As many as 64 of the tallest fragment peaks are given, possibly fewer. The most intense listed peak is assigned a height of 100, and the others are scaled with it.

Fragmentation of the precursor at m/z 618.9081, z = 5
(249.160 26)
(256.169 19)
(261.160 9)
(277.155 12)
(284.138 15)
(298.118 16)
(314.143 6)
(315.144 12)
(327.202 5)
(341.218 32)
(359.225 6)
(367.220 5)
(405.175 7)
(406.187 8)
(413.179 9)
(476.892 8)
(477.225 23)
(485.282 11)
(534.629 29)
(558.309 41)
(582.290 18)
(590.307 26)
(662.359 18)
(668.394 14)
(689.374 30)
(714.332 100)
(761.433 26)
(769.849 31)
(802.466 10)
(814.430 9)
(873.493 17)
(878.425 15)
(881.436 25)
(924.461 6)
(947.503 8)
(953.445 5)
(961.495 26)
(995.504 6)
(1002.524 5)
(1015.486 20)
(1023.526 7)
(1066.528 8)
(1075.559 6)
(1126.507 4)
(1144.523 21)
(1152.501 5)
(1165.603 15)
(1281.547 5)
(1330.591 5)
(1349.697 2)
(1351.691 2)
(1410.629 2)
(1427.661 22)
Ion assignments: y7 (878.425); y8 (1015.486); y9 (1144.523); y10 (1330.591); y11 (1427.661); y11^2 (714.332); b3 (256.169); b4 (327.202); y9-18 (1126.507); y11-17 (1410.629); y12-17^2 (769.849); AAFD internal (405.175); PWE internal (413.179); PHKADL internal (662.359)
Match: ALAAFDPHKADLVWQPWEHLESSWEK
Confidence: good
Not ruled out: nothing close
Mods: none | Formula: C145H204N36O40 | Explained intensity: 34% | Bonds covered: 7 of 25 | Protein's organism: Mus musculus | Observed mass: 3089.504 Da

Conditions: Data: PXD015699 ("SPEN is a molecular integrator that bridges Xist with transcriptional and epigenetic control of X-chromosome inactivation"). The sample comes from Mus musculus. Experimental condition: material: nuclear extract; extract: GFP-trap immunoprecipitate. Cleavage enzyme: trypsin. Instrument used: Q Exactive HF-X. Fragmentation used: HCD.